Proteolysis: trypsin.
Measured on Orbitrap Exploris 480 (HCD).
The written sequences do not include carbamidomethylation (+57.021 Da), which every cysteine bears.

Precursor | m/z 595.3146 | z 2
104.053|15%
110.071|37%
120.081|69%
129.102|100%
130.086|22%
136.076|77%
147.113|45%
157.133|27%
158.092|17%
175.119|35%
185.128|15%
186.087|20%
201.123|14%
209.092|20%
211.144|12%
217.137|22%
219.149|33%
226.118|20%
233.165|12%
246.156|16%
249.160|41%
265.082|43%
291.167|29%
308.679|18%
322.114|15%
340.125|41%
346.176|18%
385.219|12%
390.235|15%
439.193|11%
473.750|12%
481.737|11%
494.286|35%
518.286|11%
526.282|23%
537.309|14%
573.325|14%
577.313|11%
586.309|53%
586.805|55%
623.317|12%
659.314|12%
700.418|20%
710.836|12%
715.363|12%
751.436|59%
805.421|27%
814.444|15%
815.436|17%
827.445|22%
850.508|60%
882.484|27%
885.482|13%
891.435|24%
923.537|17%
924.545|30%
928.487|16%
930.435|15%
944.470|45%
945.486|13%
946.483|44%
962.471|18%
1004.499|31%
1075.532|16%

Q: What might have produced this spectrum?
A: SN[+0.9840]HVTLFVGSK (confident)

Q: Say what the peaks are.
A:
110.07	imm. H
120.08	imm. F
129.10	y_1-H2O+
130.09	y_1-NH3+
147.11	y_1+
291.17	y_3+
322.11	b_3-H2O+
340.13	b_3+
390.24	y_4+
439.19	b_4+
494.29	y_9++
537.31	y_5+
586.31	parent-H2O++
586.81	parent-NH3++
751.44	y_7+
850.51	y_8+

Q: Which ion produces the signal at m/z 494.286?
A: m/z 494.286 is identified as y_9++, representing the last 9 residues (HVTLFVGSK), charge 2+.

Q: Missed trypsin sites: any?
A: No missed cleavages.

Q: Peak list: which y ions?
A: y1, y3, y4, y5, y7, y8 and y9.